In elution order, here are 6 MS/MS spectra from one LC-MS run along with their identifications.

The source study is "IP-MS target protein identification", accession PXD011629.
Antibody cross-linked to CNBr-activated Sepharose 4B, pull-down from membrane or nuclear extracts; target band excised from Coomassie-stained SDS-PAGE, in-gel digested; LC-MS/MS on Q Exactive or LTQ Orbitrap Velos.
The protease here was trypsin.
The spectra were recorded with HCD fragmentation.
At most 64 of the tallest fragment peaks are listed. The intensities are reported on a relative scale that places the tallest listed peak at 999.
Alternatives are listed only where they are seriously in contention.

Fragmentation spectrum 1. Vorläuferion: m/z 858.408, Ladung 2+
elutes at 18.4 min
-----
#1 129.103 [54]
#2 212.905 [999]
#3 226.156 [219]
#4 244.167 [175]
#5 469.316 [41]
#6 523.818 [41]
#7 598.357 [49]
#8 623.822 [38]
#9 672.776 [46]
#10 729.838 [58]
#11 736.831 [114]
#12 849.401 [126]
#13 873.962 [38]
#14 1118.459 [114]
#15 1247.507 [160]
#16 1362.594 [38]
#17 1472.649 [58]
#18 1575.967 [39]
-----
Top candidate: KEERDDETDEPKPK (probable)
Formula: C70H114N20O30
Bonds covered: 5 of 13
Order not shown by the fragments: K1-E2, E3-D9, P13-K14
Labelled peaks: y2 +PK = 244.167, y4 +PK = 469.316, y5 +E = 598.357, y12(2+) = 729.838, b9 = 1118.459, b10 +E = 1247.507, b11(2+) +P = 672.776, b12 +K = 1472.649, b12(2+) = 736.831, y1-H2O = 129.103, y2-H2O = 226.156, precursor-H2O(2+) = 849.401

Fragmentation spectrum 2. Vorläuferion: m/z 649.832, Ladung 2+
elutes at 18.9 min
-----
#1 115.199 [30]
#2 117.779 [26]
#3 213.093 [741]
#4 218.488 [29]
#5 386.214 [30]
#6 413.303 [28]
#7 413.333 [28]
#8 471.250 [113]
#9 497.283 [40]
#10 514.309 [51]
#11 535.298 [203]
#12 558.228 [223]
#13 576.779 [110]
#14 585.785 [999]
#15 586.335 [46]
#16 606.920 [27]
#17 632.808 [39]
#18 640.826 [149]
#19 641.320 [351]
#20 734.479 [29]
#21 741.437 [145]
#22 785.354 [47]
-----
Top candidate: NDRGDQVPNRK (probable)
Formula: C51H87N21O19
Bonds covered: 4 of 10
Order not shown by the fragments: N1-D2, R3-D5, Q6-V7, P8-R10
Labelled peaks: y4 = 514.309, y6 +QV = 741.437, y9(2+) +RGD = 535.298, b5 = 558.228, b7 +QV = 785.354, b10(2+) +PNR = 576.779, y4-NH3 = 497.283, precursor-H2O(2+) = 640.826, precursor-NH3(2+) = 641.320

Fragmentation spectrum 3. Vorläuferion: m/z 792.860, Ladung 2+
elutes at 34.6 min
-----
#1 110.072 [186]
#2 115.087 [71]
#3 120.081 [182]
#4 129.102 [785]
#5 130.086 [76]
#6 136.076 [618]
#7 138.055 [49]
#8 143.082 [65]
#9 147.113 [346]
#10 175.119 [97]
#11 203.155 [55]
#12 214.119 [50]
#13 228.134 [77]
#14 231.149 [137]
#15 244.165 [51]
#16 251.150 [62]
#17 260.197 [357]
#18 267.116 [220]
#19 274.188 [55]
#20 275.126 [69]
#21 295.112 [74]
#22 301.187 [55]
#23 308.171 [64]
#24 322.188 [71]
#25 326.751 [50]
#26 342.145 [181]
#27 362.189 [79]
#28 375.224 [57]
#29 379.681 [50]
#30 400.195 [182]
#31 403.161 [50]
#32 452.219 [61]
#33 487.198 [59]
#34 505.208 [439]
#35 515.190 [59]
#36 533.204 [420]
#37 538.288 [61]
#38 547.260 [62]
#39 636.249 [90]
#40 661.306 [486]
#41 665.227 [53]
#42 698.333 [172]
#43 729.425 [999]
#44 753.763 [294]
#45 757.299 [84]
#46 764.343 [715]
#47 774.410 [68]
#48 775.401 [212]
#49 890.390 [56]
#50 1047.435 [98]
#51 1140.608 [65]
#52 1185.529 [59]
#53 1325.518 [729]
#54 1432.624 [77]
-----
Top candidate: RQDFNPC(+57.02)EYDLK (secure)
Formula: C68H101N19O23S
Bonds covered: 8 of 11
Order not shown by the fragments: R1-D3, C7-E8
Labelled peaks: y1 +K = 147.113, y2 +L = 260.197, y3 +D = 375.224, y4 +Y = 538.288, y9 = 1185.529, b3 +RQD = 400.195, b4 +F = 547.260, b5 +N = 661.306, b6(2+) +P = 379.681, b8 +C(+57.02)E = 1047.435, b10 +YD = 1325.518, y1-H2O = 129.102, y1-NH3 = 130.086, int. QDFN = 505.208, int. PC(+57.02)EYD = 665.227, immonium F = 120.081, immonium Y = 136.076

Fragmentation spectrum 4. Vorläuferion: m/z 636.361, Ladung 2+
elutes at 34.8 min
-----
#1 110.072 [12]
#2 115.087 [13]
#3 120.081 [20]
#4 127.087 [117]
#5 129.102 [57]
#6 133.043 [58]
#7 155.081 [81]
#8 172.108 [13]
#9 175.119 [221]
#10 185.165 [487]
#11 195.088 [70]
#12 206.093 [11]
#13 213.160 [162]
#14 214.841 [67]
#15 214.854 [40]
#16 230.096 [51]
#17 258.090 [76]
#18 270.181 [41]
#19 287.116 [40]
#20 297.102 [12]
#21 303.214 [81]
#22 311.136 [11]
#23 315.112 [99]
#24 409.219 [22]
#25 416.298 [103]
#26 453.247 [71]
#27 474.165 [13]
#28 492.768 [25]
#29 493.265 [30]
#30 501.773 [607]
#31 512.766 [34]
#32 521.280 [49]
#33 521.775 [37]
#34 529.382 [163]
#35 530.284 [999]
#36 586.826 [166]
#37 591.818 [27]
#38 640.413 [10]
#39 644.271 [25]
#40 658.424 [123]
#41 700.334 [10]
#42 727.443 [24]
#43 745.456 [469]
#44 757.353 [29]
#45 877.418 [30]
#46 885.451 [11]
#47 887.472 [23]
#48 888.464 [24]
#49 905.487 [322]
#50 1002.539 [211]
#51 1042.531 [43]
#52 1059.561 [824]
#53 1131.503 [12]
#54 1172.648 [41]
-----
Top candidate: VLGPC(+57.02)SEILKR (secure)
Formula: C55H98N16O16S
Bonds covered: 10 of 10
Order not shown by the fragments: none
Labelled peaks: y1 +R = 175.119, y2 +K = 303.214, y3 +L = 416.298, y4 +I = 529.382, y5 +E = 658.424, y6 +S = 745.456, y7 +C(+57.02) = 905.487, y7(2+) = 453.247, y8 +P = 1002.539, y8(2+) = 501.773, y9 +G = 1059.561, y9(2+) = 530.284, y10 +L = 1172.648, y10(2+) = 586.826, b2 +VL = 213.160, b3 +G = 270.181, y5-H2O = 640.413, y6-H2O = 727.443, y7-H2O = 887.472, y7-NH3 = 888.464, y8-H2O(2+) = 492.768, y8-NH3(2+) = 493.265, y9-NH3 = 1042.531, y9-H2O(2+) = 521.280, y9-NH3(2+) = 521.775, a2 = 185.165, int. GP-CO = 127.087, int. GP = 155.081, int. PC(+57.02)-CO = 230.096, int. PC(+57.02) = 258.090, int. GPC(+57.02) = 315.112, int. PC(+57.02)SE = 474.165, int. PC(+57.02)SEIL = 700.334, immonium C(cam) = 133.043

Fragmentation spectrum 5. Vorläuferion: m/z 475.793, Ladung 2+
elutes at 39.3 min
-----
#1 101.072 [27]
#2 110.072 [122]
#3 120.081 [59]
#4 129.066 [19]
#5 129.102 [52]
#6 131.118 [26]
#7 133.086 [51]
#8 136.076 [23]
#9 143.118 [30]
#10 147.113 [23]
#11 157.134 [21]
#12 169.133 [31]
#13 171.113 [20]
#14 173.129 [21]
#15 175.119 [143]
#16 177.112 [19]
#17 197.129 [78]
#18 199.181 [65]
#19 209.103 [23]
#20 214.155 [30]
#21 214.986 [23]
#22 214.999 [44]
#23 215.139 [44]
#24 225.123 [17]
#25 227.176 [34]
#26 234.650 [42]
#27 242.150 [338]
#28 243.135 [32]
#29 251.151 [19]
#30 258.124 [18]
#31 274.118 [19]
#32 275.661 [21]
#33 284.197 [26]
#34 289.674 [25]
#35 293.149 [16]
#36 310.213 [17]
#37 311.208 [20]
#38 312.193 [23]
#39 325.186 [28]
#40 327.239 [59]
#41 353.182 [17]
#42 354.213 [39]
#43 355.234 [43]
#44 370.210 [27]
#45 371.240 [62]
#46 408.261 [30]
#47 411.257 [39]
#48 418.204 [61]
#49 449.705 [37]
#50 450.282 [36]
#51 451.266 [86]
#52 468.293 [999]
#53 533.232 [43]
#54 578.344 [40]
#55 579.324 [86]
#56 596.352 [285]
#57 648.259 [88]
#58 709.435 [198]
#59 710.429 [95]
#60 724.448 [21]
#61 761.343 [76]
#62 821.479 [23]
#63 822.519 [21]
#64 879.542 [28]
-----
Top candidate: AGLLQPPVR (secure)
Formula: C43H75N13O11
Bonds covered: 7 of 8
Order not shown by the fragments: P7-V8
Labelled peaks: y1 +R = 175.119, y3 +PV = 371.240, y4 +P = 468.293, y4(2+) = 234.650, y5 +Q = 596.352, y6 +L = 709.435, y7 +L = 822.519, y8 +G = 879.542, b2 +AG = 129.066, b3 +L = 242.150, b4 +L = 355.234, y3-NH3 = 354.213, y4-H2O = 450.282, y4-NH3 = 451.266, y5-NH3 = 579.324, a2 = 101.072, a3 = 214.155, a4 = 327.239, int. GL-CO = 143.118, int. PV-CO = 169.133, int. GL = 171.113, int. PV = 197.129, int. LL-CO = 199.181, int. LL = 227.176, int. GLL = 284.197

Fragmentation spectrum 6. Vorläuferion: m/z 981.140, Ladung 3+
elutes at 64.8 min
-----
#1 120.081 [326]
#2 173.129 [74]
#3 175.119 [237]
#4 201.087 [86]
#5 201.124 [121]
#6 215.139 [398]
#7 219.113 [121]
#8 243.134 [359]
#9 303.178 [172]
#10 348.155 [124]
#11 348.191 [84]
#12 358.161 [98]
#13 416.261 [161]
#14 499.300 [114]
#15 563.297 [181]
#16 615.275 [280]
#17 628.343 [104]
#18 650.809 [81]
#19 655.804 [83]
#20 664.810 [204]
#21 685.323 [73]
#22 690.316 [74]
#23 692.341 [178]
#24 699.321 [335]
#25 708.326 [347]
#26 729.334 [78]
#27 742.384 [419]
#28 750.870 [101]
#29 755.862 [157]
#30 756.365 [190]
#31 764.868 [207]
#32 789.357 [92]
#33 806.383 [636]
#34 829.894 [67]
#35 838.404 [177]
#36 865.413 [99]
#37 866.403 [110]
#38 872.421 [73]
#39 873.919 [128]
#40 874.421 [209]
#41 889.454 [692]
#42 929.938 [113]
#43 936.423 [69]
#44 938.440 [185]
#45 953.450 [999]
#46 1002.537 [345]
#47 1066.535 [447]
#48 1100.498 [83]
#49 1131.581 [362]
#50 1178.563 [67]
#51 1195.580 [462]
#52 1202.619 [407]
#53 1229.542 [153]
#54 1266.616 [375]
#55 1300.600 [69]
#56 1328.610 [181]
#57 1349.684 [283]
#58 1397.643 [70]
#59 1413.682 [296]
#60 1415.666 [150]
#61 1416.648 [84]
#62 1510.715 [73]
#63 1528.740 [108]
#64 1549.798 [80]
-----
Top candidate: LEDNKEHSFEVSLFAELFNEM(+15.99)LQR (secure)
Formula: C130H197N33O43S
Bonds covered: 17 of 23
Order not shown by the fragments: L1-E2, N4-H7, S8-F9, L17-F18
Labelled peaks: y1 +R = 175.119, y2 +Q = 303.178, y3 +L = 416.261, y4 +M(+15.99) = 563.297, y5 +E = 692.341, y6 +N = 806.383, y8 +LF = 1066.535, y9 +E = 1195.580, y10 +A = 1266.616, y11 +F = 1413.682, b2 +LE = 243.134, b3 +D = 358.161, b7 = 866.403, b9 +SF = 1100.498, b10 +E = 1229.542, b10(2+) = 615.275, b11 +V = 1328.610, b11(2+) = 664.810, b12(2+) +S = 708.326, b13 +L = 1528.740, b13(2+) = 764.868, b14(2+) +F = 838.404, b15(2+) +A = 873.919, b16(2+) +E = 938.440, y4-CH4SO = 499.300, y5-CH4SO = 628.343, y6-CH4SO = 742.384, y6-NH3 = 789.357, y7-CH4SO = 889.454, y8-CH4SO = 1002.537, y9-CH4SO = 1131.581, y10-CH4SO = 1202.619, y11-CH4SO = 1349.684, y13-CH4SO = 1549.798, b11-H2O(2+) = 655.804, b12-H2O = 1397.643, b12-H2O(2+) = 699.321, b13-H2O = 1510.715, b13-H2O(2+) = 755.862, b14-NH3(2+) = 829.894, b15-NH3(2+) = 865.413, a2 = 215.139, int. SL-CO = 173.129, int. AE = 201.087, int. SL = 201.124, int. FA = 219.113, int. FAE = 348.155, int. SLF = 348.191, immonium F = 120.081, b13-H2O(2+)+i = 756.365, b15(2+)+i = 874.421